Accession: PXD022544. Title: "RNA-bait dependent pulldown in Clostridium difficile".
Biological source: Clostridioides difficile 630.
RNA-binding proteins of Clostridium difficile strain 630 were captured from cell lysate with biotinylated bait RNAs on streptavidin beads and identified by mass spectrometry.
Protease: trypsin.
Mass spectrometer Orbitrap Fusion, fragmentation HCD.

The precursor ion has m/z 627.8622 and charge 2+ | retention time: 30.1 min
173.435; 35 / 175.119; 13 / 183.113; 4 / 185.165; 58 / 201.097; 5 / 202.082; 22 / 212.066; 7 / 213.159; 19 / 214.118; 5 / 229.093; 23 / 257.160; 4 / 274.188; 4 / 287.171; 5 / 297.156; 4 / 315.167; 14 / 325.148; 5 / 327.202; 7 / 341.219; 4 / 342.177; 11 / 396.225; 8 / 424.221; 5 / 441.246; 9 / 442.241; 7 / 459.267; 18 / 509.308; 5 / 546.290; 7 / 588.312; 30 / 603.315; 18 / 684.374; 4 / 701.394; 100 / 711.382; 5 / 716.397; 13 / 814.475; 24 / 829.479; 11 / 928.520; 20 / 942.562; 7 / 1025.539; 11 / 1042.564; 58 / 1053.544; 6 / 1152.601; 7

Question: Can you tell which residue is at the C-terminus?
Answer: It is arginine (R).

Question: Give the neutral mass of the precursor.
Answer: 1253.710 Da, calculated as (m/z − 1.00728) × 2.

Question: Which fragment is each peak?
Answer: 175.119 [y1]; 185.165 [a2]; 201.097 [int. NN-CO]; 213.159 [b2]; 214.118 [int. VN]; 229.093 [int. NN]; 257.160 [y2-NH3]; 274.188 [y2]; 327.202 [b3]; 341.219 [int. NIL]; 342.177 [int. NNI]; 424.221 [b4-NH3]; 441.246 [b4]; 442.241 [y4-NH3]; 459.267 [y4]; 588.312 [y5]; 684.374 [y6-NH3]; 701.394 [y6]; 814.475 [y7]; 928.520 [y8]; 1025.539 [y9-NH3]; 1042.564 [y9]

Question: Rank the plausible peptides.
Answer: LVNNILENAVR, 99%

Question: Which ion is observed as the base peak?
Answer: Identity of m/z 701.394: y6 - the last 6 residues (LENAVR), charge 1+.

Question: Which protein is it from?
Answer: Type IV pilus transporter system,ATP-binding (CD630_35120, Q181B0), residues 179 to 189.

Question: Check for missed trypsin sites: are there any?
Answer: No missed cleavages.

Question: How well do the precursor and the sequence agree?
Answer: Taking 627.8619 as the calculated m/z, the error equals +0.5 ppm.